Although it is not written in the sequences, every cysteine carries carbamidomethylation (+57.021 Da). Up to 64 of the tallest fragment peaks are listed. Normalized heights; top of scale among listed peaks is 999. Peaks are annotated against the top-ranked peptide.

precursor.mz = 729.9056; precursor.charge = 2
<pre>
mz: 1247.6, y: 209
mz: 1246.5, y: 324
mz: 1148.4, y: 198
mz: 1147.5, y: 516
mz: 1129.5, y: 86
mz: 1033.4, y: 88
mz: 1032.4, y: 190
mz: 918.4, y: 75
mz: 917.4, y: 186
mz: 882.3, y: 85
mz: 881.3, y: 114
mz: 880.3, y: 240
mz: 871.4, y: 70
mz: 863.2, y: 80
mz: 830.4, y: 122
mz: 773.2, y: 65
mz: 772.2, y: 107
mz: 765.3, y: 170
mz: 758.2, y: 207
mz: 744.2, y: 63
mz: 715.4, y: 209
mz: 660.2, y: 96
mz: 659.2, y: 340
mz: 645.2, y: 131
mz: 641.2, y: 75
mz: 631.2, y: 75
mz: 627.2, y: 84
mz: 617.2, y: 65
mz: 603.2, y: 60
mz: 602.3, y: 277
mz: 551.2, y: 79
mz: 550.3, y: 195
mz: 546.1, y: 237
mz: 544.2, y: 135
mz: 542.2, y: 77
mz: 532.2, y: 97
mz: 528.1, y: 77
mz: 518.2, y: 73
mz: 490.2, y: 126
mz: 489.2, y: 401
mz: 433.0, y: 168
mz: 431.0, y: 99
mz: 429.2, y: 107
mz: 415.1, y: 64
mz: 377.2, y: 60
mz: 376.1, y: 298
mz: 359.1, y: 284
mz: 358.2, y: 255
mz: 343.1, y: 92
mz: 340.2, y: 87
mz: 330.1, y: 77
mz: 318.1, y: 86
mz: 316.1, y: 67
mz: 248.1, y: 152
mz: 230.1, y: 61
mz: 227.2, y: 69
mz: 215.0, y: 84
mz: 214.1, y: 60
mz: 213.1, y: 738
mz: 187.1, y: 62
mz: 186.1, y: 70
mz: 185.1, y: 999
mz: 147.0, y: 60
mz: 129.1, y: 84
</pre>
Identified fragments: 147.0 -> y1; 248.1 -> y2; 376.1 -> y3; 489.2 -> y4; 602.3 -> y5; 715.4 -> y6; 830.4 -> y7; 917.4 -> y8; 1032.4 -> y9; 1147.5 -> y10; 1246.5 -> y11; 213.1 -> b2; 542.2 -> b5; 744.2 -> b7; 129.1 -> y1-H2O; 230.1 -> y2-H2O; 359.1 -> y3-NH3; 1129.5 -> y10-H2O; 185.1 -> a2; 358.2 -> y6 2+ or y3-H2O; 377.2 -> y3 isotope; 490.2 -> y4 isotope; 603.2 -> y5 isotope; 918.4 -> y8 isotope; 1033.4 -> y9 isotope; 1148.4 -> y10 isotope; 1247.6 -> y11 isotope
Likeliest peptide: VLVDDSDLLIQTK [near certain, 99%]
PTMs: none
Calculated mass: 1457.7977 Da
Intensity explained: 60%
Protein: PBS lyase HEAT-like repeat (Tery_0990, Q117F4)
Location: 408-420
Protein's organism: Trichodesmium erythraeum
Observed mass: 1457.797 Da
Residues the ladder does not order: V1-L2

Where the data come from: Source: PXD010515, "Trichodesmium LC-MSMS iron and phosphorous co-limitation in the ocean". The specimen is from Trichodesmium erythraeum IMS101. Sample conditions: strain: IMS101. Proteolytic enzyme: trypsin. The instrument used was Orbitrap Fusion. Fragment tolerance: 0.5 m/z.